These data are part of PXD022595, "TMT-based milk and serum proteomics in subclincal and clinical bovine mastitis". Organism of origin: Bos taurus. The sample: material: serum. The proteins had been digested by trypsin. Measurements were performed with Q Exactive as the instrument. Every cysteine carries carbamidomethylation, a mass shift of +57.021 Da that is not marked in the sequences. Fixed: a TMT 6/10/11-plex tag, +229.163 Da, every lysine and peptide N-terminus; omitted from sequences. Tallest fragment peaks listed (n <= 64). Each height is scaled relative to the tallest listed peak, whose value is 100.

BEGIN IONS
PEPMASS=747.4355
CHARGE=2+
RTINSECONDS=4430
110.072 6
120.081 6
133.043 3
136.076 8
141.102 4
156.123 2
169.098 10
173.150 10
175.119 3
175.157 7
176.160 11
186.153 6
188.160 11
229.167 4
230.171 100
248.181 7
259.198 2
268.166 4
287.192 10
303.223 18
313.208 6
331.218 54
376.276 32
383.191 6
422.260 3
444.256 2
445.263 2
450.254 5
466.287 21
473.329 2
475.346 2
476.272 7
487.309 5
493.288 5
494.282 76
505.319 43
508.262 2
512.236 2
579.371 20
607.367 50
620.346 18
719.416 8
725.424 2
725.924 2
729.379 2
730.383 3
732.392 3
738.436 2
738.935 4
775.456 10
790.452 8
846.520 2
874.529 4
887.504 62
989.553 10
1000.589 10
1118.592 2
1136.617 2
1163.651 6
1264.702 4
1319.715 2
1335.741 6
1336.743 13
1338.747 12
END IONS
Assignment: TYLPAVDEK
Match probability: 99%
Alternatives: none found
Modified residues: only the fixed ones | Error: +1.4 ppm | Bond coverage: 8 of 8 | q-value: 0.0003
Marked peaks:
mz,ion
136.08,imm. Y
141.10,PA-CO internal
169.10,PA internal
230.17,whole tag
268.17,PAV internal
303.22,a1+
331.22,b1+
376.28,y1+
383.19,PAVD internal
444.26,y6++
466.29,a2+
476.27,b2-H2O+
487.31,y2-H2O+
494.28,b2+
505.32,y2+
512.24,PAVDE internal
579.37,a3+
607.37,b3+
620.35,y3+
719.42,y4+
738.44,prec-H2O++
775.46,b5+
790.45,y5+
874.53,b6+
887.50,y6+
989.55,b7+
1000.59,y7+
1118.59,b8+
1163.65,y8+